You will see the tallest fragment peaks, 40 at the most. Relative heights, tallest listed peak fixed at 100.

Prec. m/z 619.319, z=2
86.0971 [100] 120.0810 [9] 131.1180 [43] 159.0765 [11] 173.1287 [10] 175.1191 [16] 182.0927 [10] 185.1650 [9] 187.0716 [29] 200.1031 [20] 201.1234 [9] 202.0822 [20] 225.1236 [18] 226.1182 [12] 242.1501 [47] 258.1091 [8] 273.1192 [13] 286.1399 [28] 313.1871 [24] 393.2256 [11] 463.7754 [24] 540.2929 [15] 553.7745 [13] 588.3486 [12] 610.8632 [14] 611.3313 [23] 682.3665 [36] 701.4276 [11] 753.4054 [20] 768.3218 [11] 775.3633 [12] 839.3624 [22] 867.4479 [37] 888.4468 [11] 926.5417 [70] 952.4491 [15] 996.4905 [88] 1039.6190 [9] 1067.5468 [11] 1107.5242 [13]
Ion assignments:
  175.12 y1
  393.23 y3
  540.29 y4
  611.33 y5
  682.37 y6
  753.41 y7
  867.45 y8
  996.49 y9
  242.15 b2
  1107.52 y10-NH3
  553.77 y10-H2O 2+
  225.12 b2-NH3
  258.11 int. QE
  86.10 imm(L/I)
  120.08 imm(F)
Assignment: LQENAAAFFAR
Match confidence: secure, 99%
Other contenders: none
Mods: none; Formula: C56H84N16O16; Share of listed intensity explained: 50%; Bond coverage: 8 of 10; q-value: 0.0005; Measured neutral mass: 1236.623 Da; Residues the ladder does not order: L1-Q2, F9-A10

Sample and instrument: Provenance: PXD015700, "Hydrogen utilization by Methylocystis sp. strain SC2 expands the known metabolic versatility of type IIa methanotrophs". Derived from Methylocystis hydrogenophila. Experimental condition: strain: SC2; material: cells. The proteins underwent trypsin digestion. Spectrometer: Q Exactive.